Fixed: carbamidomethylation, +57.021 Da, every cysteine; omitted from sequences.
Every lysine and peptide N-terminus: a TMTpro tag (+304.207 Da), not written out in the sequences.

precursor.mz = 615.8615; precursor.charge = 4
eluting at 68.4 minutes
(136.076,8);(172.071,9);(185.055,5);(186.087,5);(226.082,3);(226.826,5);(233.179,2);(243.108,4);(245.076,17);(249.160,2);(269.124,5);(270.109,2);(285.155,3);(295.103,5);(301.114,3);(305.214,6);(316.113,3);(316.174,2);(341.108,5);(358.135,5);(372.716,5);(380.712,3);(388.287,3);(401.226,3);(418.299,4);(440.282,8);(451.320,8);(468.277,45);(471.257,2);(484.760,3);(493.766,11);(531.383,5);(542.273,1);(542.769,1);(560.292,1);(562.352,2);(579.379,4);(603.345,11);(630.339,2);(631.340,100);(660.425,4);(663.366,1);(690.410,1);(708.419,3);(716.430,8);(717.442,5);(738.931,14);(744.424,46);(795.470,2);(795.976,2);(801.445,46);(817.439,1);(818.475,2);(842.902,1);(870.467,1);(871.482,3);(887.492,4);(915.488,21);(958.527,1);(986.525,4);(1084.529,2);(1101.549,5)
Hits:
- LLEGPDKDIYEQK: 90%
Intensity explained: 14%; Cleavages seen: 9 of 12; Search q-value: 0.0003; Source protein: Uncharacterized protein (Bd0334, Q6MQW8); Protein's organism: Bdellovibrio bacteriovorus; Measured neutral mass: 2459.417 Da
Interpreted peaks: b8++ 738.931; immonium Y 136.076; y1 451.320; intact tag 305.214; b4 717.442; b2 531.383; b1 418.299; y2 579.379; b3 660.425; y3 708.419; y4 871.482; y2-NH3 562.352; b9++ isotope 795.976; b9++ 795.470; y3-H2O 690.410

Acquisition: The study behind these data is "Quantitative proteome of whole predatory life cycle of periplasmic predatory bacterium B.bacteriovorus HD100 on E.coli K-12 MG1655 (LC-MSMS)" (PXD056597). Sample organism: Bdellovibrio bacteriovorus HD100. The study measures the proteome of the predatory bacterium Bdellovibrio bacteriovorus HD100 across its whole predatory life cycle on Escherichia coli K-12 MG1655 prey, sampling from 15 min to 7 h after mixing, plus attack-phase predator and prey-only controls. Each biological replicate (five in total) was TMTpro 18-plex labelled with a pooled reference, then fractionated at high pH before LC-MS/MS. Sample conditions: strain: HD100 and K-12 MG1655; material: cell pellet; genotype: wild type; medium: Ca/HEPES buffer. Proteolysis: trypsin. Measurements were performed with Orbitrap Fusion Lumos as the instrument.